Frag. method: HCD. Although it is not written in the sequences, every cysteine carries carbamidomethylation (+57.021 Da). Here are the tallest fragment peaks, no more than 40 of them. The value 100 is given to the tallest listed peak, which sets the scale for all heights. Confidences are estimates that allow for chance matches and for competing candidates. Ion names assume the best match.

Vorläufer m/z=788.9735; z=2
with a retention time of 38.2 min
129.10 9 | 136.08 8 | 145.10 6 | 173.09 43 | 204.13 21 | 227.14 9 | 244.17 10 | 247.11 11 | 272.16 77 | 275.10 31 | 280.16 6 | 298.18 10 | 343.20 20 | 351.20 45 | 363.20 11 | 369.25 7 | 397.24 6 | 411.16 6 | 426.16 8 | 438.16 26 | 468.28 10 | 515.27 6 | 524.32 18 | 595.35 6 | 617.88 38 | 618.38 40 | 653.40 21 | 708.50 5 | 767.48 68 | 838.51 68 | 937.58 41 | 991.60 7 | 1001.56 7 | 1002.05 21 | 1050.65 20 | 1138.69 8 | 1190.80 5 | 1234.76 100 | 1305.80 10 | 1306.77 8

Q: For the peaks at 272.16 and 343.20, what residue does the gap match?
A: The gap equals 71.04 and corresponds to alanine (A), which has a residue mass of 71.04.

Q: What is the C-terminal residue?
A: The residue is lysine (K).

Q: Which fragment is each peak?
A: y2 244.17 | y7 767.48 | y8 838.51 | y9 937.58 | y12 1234.76 | y12++ 617.88 | y13 1305.80 | y13++ 653.40 | b2 173.09 | b3 272.16 | b4 343.20 | y1-H2O 129.10 | y2-NH3 227.14 | a2 145.10 | internal-PSL-H2O 280.16 | internal-PSL 298.18 | internal-PSLV 397.24 | internal-PSLVA 468.28 | internal-PALNK 524.32 | y12++ isotope 618.38

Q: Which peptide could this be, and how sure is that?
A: TAVAPSLVAPALNKPK 99%

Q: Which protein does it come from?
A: Microtubule-associated protein RP/EB family member 1 (MAPRE1, Q15691), residues 135 to 150.

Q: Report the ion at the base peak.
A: The ion observed at m/z 1234.76 is y12. It represents the last 12 residues (PSLVAPALNKPK), charge 1+.

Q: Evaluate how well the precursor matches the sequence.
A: That is an error of -1.5 ppm, since the calculated m/z is 788.9747.

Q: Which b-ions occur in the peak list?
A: b2, b3 and b4.